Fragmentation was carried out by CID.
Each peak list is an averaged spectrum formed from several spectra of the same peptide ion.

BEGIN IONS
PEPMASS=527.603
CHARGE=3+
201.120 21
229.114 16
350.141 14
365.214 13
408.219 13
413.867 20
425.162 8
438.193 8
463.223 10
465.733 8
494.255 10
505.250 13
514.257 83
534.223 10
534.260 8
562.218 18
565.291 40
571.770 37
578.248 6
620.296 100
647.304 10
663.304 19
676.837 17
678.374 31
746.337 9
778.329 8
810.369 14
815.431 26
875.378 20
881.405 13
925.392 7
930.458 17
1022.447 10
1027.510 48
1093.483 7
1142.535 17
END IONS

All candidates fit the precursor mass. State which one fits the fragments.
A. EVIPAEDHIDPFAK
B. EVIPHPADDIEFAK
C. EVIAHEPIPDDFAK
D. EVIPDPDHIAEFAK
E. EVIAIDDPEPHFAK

The peptide is EVIPDPDHIAEFAK (D).

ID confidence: 99%
Fragment annotation: [(201.120, "a2"), (229.114, "b2"), (350.141, "PDH internal"), (365.214, "y3"), (408.219, "y7++"), (413.867, "y11+++"), (425.162, "PDPD internal"), (463.223, "PDHI internal"), (465.733, "y8++"), (494.255, "y4"), (505.250, "y9-H2O++"), (514.257, "y9++"), (534.260, "PDHIA internal"), (562.218, "PDPDH internal"), (565.291, "y5"), (571.770, "y10++"), (620.296, "y11++"), (663.304, "PDHIAE internal"), (676.837, "y12++"), (678.374, "y6"), (815.431, "y7"), (930.458, "y8"), (1027.510, "y9"), (1142.535, "y10")]